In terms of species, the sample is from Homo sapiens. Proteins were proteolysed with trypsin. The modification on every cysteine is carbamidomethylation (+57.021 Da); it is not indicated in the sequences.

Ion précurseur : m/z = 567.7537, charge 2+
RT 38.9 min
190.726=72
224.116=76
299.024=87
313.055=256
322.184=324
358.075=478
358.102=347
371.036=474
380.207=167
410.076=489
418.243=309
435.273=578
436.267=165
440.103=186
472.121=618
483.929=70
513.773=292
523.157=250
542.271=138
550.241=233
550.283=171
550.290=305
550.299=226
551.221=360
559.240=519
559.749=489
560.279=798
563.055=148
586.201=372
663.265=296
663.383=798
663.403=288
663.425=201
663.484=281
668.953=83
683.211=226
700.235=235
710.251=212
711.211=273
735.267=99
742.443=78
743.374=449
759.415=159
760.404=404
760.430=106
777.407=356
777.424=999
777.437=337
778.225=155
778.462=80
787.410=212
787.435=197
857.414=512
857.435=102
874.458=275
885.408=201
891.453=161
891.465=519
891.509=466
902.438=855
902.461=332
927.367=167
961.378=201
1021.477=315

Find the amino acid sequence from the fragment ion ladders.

A precursor at m/z 567.7537 with charge 2+ means a neutral mass of 1133.493 Da.

The y ladder begins at 19.018 (water plus a proton) and is read from the C-terminus:
y2 322.184: +303.166 = maybe F + R; order not shown
y3 435.273: +113.089 = L/I
y4 550.299: +115.026 = D
y5 663.383: +113.084 = L/I
y6 777.424: +114.041 = N
y7 891.465: +114.041 = N
Step from the final y ion to the whole peptide (MH+): 243.04 = Y(+79.97)

b ions in order from the N-terminus, measured from a proton (1.007):
b 358.075: +357.068 = a gap (residues unknown)
b 472.121: +114.046 = N
b 700.235: +228.114 = maybe D + L/I, or E + V; order not shown
The whole peptide (MH+ - H2O) lies 416.25 above the last b ion, matching a gap (residues unknown)

Sequence with mass gaps: Y[Phospho]NNLDL<303.166>. L stands for leucine or isoleucine, which have the same mass.

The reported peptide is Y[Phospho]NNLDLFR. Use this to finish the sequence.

FR weighs 303.170, for the gap of 303.166.
The whole peptide comes to 1133.491 Da, against 1133.493 measured.

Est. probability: 99%
Assignments:
mz,ion
322.184,y2
358.075,b2
380.207,y6-H2O 2+
418.243,y3-NH3
435.273,y3
472.121,b3
550.299,y4
559.240,parent-NH3 2+
663.383,y5
683.211,b5-NH3
700.235,b5
759.415,y6-H2O
760.404,y6-NH3
777.424,y6
874.458,y7-NH3
891.465,y7